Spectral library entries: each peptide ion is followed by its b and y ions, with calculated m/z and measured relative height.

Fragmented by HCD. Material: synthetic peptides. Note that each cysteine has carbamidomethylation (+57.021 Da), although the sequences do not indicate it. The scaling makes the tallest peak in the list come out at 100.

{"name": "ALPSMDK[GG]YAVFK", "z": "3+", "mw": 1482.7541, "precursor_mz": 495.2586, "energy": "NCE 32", "ions": [[1202.587, 26, "y(9)"], [1115.555, 18, "y(8)"], [984.515, 17, "y(7)"], [869.488, 14, "y(6)"], [650.324, 100, "y(10)²⁺"], [627.350, 28, "y(5)"], [601.797, 8, "y(9)²⁺"], [558.281, 5, "y(8)²⁺"], [492.761, 2, "y(7)²⁺"], [464.287, 43, "y(4)"], [435.248, 3, "y(6)²⁺"], [393.250, 27, "y(3)"], [314.179, 1, "y(5)²⁺"], [294.181, 79, "y(2)"], [197.128, 1, "y(3)²⁺"], [185.128, 45, "b(2)"], [147.113, 37, "y(1)"]]}

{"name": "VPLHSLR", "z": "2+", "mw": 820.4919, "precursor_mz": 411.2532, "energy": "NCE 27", "ions": [[722.431, 15, "y(6)"], [625.378, 23, "y(5)"], [512.294, 30, "y(4)"], [375.235, 10, "y(3)"], [361.719, 100, "y(6)²⁺"], [313.193, 7, "y(5)²⁺"], [310.213, 1, "b(3)"], [256.651, 16, "y(4)²⁺"], [197.128, 8, "b(2)"], [175.119, 2, "y(1)"]]}

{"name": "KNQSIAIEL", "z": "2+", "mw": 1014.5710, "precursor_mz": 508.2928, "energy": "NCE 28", "ions": [[884.484, 45, "b(8)"], [755.441, 95, "b(7)"], [642.357, 100, "b(6)"], [571.320, 27, "b(5)"], [458.236, 4, "b(4)"], [445.266, 3, "y(4)"], [442.745, 3, "b(8)²⁺"], [378.224, 4, "b(7)²⁺"], [374.229, 5, "y(3)"], [371.204, 4, "b(3)"], [321.682, 13, "b(6)²⁺"], [286.164, 3, "b(5)²⁺"], [261.145, 23, "y(2)"], [132.102, 45, "y(1)"]]}

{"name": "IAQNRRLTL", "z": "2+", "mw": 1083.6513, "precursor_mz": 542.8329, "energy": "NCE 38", "ions": [[502.335, 3, "y(4)"], [486.291, 100, "y(8)²⁺"], [477.286, 5, "b(8)²⁺"], [450.772, 1, "y(7)²⁺"], [426.762, 1, "b(7)²⁺"], [370.220, 10, "b(6)²⁺"], [233.150, 4, "y(2)"], [185.128, 7, "b(2)"], [132.102, 3, "y(1)"]]}

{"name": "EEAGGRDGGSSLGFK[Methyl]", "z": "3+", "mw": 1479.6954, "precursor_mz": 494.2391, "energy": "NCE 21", "ions": [[881.436, 1, "y(9)"], [709.388, 3, "y(7)"], [676.334, 2, "y(14)²⁺"], [652.366, 6, "y(6)"], [611.812, 100, "y(13)²⁺"], [576.294, 85, "y(12)²⁺"], [565.334, 12, "y(5)"], [547.783, 25, "y(11)²⁺"], [519.272, 5, "y(10)²⁺"], [478.302, 8, "y(4)"], [365.218, 17, "y(3)"], [326.687, 3, "y(6)²⁺"], [283.171, 4, "y(5)²⁺"], [259.092, 8, "b(2)"], [239.655, 1, "y(4)²⁺"]]}

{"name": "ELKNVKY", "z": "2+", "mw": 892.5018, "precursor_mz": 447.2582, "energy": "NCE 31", "ions": [[764.466, 4, "y(6)"], [712.435, 16, "b(6)"], [651.382, 43, "y(5)"], [584.340, 20, "b(5)"], [523.287, 24, "y(4)"], [485.272, 17, "b(4)"], [409.245, 9, "y(3)"], [382.737, 12, "y(6)²⁺"], [371.229, 6, "b(3)"], [356.721, 26, "b(6)²⁺"], [326.195, 11, "y(5)²⁺"], [310.176, 44, "y(2)"], [243.140, 6, "b(4)²⁺"], [182.081, 100, "y(1)"]]}

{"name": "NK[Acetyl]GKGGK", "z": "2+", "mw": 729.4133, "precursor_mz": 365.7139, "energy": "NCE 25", "ions": [[616.378, 22, "y(6)"], [584.315, 5, "b(6)"], [470.272, 2, "b(4)"], [446.272, 100, "y(5)"], [389.251, 4, "y(4)"], [342.177, 4, "b(3)"], [308.692, 34, "y(6)²⁺"], [285.156, 42, "b(2)"], [261.156, 25, "y(3)"], [204.134, 5, "y(2)"], [147.113, 7, "y(1)"]]}